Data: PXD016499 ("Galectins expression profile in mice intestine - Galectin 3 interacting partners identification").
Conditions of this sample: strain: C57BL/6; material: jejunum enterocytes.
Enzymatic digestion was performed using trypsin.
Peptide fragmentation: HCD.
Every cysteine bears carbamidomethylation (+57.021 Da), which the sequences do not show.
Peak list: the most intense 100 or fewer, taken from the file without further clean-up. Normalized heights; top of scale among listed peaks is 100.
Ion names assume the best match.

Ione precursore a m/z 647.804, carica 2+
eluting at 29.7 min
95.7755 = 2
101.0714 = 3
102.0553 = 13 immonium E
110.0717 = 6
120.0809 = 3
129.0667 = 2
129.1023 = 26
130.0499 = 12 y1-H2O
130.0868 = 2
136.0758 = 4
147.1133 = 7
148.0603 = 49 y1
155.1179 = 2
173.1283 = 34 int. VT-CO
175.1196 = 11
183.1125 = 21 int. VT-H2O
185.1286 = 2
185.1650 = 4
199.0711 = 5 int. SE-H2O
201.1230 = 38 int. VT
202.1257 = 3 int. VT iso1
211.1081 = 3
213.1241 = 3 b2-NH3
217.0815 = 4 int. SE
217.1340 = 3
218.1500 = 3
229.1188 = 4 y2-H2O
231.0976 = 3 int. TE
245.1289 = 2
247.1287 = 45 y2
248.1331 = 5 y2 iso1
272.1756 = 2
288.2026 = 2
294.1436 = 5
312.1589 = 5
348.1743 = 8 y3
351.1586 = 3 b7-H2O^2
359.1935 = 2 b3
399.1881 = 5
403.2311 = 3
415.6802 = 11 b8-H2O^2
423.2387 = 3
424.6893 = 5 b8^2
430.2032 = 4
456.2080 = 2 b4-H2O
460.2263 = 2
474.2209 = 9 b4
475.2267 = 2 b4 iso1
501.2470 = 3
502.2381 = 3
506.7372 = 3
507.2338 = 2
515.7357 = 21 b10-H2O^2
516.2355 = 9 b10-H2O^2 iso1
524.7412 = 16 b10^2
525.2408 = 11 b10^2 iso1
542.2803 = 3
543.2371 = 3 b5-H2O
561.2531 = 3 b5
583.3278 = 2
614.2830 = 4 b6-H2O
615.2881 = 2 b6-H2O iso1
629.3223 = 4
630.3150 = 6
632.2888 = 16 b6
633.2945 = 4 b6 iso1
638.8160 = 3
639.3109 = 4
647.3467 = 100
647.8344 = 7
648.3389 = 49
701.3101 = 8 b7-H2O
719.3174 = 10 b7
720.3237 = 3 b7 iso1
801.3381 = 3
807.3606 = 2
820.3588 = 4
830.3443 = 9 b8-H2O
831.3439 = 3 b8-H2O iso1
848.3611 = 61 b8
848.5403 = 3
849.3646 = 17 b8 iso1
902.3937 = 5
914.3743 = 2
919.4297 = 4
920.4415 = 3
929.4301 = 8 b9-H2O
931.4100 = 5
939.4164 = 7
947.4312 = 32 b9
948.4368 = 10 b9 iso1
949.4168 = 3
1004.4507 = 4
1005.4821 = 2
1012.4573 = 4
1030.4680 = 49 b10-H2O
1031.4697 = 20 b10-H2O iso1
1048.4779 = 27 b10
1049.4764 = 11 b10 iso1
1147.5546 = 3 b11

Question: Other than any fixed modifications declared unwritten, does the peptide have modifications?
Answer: No, none.

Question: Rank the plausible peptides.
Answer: KTEDSASEVTVE [99%]